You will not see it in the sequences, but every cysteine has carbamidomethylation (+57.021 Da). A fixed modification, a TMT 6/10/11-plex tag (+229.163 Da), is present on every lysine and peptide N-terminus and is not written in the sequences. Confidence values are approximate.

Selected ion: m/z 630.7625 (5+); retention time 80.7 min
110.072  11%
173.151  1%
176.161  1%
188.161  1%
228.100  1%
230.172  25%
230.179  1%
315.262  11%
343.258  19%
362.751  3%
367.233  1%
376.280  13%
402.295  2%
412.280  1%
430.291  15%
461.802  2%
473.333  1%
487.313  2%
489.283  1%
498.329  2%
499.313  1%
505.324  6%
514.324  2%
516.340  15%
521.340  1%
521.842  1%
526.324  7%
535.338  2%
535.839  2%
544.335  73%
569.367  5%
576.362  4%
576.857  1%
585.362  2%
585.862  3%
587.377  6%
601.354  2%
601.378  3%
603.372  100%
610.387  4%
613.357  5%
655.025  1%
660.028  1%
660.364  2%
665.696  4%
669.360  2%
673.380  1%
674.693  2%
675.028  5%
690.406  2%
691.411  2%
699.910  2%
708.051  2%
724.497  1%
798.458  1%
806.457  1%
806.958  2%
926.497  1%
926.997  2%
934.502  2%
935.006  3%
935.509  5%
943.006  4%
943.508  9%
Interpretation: HKPTFTPNVDTGDH[+15.9949]VIIINAEK
P(correct): 0.45
Could also be: HKPTFTP[+15.9949]NVDTGDHVIIINAEK 0.10
Positional isomers that this scan does not fully resolve.
What each peak is, taking the likeliest candidate:
110.072  11% (imm. H)
173.151  1% (unknown)
176.161  1% (unknown)
188.161  1% (unknown)
228.100  1% (unknown)
230.172  25% (cleaved tag)
230.179  1% (unknown)
315.262  11% (unknown)
343.258  19% (unknown)
362.751  3% (b2^2)
367.233  1% (b1)
376.280  13% (y1)
402.295  2% (unknown)
412.280  1% (unknown)
430.291  15% (unknown)
461.802  2% (b4^2)
473.333  1% (unknown)
487.313  2% (y2-H2O)
489.283  1% (unknown)
498.329  2% (unknown)
499.313  1% (unknown)
505.324  6% (y2)
514.324  2% (unknown)
516.340  15% (unknown)
521.340  1% (unknown)
521.842  1% (unknown)
526.324  7% (unknown)
535.338  2% (b5^2)
535.839  2% (b5^2 isotope)
544.335  73% (unknown)
569.367  5% (unknown)
576.362  4% (y3)
576.857  1% (b6-H2O^2)
585.362  2% (unknown)
585.862  3% (b6^2)
587.377  6% (unknown)
601.354  2% (unknown)
601.378  3% (unknown)
603.372  100% (unknown)
610.387  4% (unknown)
613.357  5% (unknown)
655.025  1% (unknown)
660.028  1% (unknown)
660.364  2% (unknown)
665.696  4% (unknown)
669.360  2% (unknown)
673.380  1% (y4-NH3)
674.693  2% (b14^3)
675.028  5% (unknown)
690.406  2% (y4)
691.411  2% (b8^2)
699.910  2% (unknown)
708.051  2% (unknown)
724.497  1% (b2)
798.458  1% (b10^2)
806.457  1% (unknown)
806.958  2% (unknown)
926.497  1% (b13-NH3^2)
926.997  2% (b13-NH3^2 isotope)
934.502  2% (unknown)
935.006  3% (b13^2)
935.509  5% (b13^2 isotope)
943.006  4% (unknown)
943.508  9% (unknown)

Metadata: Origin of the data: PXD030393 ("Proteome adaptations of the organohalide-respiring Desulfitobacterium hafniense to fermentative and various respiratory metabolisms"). Sample source (organism): Desulfitobacterium hafniense DCB-2. Recorded for this sample: strain: DCB-2; material: cells; extract: OFF-Gel peptide fraction; fraction: 07. Protease for the digest: trypsin. Run on Orbitrap Fusion Lumos, fragmented with HCD.